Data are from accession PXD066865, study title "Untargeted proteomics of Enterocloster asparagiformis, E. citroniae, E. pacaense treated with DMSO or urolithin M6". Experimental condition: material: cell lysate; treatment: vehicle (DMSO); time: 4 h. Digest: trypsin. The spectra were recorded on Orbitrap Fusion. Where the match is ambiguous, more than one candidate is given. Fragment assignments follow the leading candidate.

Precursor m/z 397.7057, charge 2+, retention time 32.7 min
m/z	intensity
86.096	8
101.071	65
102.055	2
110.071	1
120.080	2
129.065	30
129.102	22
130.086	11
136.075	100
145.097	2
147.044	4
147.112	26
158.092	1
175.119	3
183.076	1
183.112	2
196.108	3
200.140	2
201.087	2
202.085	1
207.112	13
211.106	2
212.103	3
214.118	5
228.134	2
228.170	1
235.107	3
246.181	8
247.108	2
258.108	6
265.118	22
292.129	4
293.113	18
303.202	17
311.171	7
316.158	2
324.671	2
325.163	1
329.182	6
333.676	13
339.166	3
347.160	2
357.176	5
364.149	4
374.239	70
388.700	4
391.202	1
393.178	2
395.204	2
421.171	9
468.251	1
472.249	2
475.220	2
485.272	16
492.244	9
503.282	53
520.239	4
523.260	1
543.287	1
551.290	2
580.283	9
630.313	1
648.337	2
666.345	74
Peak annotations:
imm. Y: 136.075
y6: 666.345
y4: 374.239
a2: 101.071
y5: 503.282
b2: 129.065
y1: 147.112
y1-H2O: 129.102
int(YE-CO): 265.118
int(YE): 293.113
y3: 303.202
y5-H2O: 485.272
int(AY-CO): 207.112
y6++: 333.676
y1-NH3: 130.086
b4: 421.171
y2: 246.181
int(EAG): 258.108
int(EAGV): 357.176
int(AYE): 364.149
b3: 292.129
precursor-H2O++: 388.700
int(AY): 235.107
a4: 393.178
int(AGV): 228.134
imm. E: 102.055
y6-H2O: 648.337
int(EA): 201.087
y6-H2O++: 324.671
int(EA-H2O): 183.076
y2-H2O: 228.170
y6-NH3++: 325.163
Sequences that fit:
  GAYEAGVK 99%
Mods: none | Chemical formula: C35H55N9O12 | Monoisotopic mass: 793.3970 Da | Precursor error: -0.2 ppm | Explained intensity: 86%